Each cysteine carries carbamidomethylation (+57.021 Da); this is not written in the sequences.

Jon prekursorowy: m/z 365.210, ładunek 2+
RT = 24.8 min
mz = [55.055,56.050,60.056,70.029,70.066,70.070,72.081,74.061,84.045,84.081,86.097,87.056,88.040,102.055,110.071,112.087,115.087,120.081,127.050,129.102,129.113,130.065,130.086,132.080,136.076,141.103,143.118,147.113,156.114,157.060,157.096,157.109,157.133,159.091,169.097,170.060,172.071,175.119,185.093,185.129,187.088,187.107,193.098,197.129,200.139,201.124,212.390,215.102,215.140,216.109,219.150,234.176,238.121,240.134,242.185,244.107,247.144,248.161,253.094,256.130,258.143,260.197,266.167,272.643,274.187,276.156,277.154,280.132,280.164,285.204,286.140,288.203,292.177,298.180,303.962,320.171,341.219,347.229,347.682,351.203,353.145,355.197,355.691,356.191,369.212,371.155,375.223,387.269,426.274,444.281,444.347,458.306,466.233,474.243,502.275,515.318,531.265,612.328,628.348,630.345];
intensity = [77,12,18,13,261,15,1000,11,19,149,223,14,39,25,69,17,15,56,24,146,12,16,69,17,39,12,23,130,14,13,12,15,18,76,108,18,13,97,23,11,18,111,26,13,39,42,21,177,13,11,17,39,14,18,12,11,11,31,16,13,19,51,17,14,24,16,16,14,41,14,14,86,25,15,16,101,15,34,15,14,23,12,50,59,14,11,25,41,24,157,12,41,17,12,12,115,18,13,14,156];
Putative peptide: VDAPSLK
P(correct): 99%
Calculated monoisotopic mass: 728.4069 Da; Matched intensity: 63%; Bond coverage: 6 of 6; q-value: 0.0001; Taxon: Mus musculus; Stretches of unproven order: none
Ion assignments: immonium P (70.066), immonium V (72.081), immonium K-NH3 (84.081), immonium L/I (86.097), immonium D (88.040), y1-H2O (129.102), y1-NH3 (130.086), internal AP-CO (141.103), y1 (147.113), internal PS-CO (157.096), internal AP (169.097), internal PS (185.093), a2 (187.107), internal SL (201.124), b2 (215.102), internal APS-H2O (238.121), y2-H2O (242.185), internal APS (256.130), a3 (258.143), y2 (260.197), b3 (286.140), y3 (347.229), internal APSL (369.212), internal DAPS (371.155), y4-H2O (426.274), y4 (444.281), y5 (515.318), y6 (630.345)

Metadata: The sample was taken from Mus musculus. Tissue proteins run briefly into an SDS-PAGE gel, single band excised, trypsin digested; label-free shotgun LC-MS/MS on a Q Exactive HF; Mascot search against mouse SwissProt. Proteins were digested with trypsin. The instrument in this experiment was Q Exactive HF; ions were fragmented by HCD.